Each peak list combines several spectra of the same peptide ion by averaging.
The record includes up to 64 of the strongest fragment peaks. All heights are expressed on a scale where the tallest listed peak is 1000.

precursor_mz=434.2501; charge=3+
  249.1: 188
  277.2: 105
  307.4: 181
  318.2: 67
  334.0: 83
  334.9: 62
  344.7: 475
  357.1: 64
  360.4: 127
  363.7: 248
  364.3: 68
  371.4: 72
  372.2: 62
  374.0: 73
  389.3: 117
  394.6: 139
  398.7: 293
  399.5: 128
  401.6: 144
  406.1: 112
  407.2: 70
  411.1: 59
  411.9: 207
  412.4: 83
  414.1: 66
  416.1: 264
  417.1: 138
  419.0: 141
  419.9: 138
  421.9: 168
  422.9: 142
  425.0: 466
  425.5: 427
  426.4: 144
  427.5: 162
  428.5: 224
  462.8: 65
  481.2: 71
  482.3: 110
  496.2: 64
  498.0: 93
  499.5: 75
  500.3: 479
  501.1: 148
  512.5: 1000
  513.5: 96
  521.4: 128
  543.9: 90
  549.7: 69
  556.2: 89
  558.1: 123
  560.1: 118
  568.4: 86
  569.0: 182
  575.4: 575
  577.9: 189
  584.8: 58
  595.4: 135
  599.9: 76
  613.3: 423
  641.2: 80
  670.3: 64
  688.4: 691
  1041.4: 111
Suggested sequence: LTGEVLLDEAIK
Reliability: very high, 98%
Not ruled out: n/a
PTMs: none
Chemical formula: C58H101N13O20
Theoretical neutral mass: 1299.7286 Da
Cleavages seen: 6 of 11
Taxon: Schizosaccharomyces pombe
Stretches of unproven order: L1-T2, G3-V5, D8-A10
Assignments: y5 = 575.4; y6 +L = 688.4; y6++ = 344.7; y7++ +L = 401.6; y10++ +GEV = 543.9; b5 = 500.3; b6 +L = 613.3; b6++ = 307.4; b7++ +L = 363.7; b10 +DEA = 1041.4; b10++ = 521.4; b11++ +I = 577.9; b5-H2O = 482.3; b6-H2O = 595.4; b8-H2O++ = 412.4; b10-H2O++ = 512.5; b11-H2O++ = 569.0; p-H2O+++ = 428.5; b5 iso1 = 501.1

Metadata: This sample is of Schizosaccharomyces pombe origin. Fragmentation method: CID. The fragment scans are low resolution (about ±0.5 m/z).